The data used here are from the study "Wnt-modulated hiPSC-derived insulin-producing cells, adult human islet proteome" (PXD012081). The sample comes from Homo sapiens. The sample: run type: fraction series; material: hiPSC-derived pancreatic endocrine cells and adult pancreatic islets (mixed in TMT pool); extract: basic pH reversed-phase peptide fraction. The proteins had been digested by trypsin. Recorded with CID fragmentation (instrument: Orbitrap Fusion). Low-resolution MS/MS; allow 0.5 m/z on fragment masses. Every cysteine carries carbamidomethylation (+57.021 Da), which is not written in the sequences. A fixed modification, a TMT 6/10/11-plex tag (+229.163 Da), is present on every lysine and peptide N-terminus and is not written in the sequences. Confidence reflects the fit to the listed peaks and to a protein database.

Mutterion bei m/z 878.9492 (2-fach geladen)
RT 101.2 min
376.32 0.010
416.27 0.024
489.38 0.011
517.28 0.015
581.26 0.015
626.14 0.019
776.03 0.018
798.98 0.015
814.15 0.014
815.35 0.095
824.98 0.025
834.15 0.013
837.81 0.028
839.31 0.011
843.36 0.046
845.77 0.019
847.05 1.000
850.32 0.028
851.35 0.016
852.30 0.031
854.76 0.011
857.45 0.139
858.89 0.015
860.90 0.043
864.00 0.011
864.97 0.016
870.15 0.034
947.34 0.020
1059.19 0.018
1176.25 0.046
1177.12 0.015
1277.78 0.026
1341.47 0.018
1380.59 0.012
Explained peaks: 850.32 b6 | 851.35 b6 M+1
Likeliest peptide: M[+15.9949]GFPATTFQDIQR
Certainty: 90%
Modified residues: oxidation on M1
Molecular formula: C75[13C]4H122N19[15N]O23S
Calculated mass: 1755.8817 Da
Precursor mass error: +1.2 ppm
Cleavages seen: 1 of 12
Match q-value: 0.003
Organism: Homo sapiens
Neutral mass: 1755.884 Da
Stretches of unproven order: M1-T6, T7-R13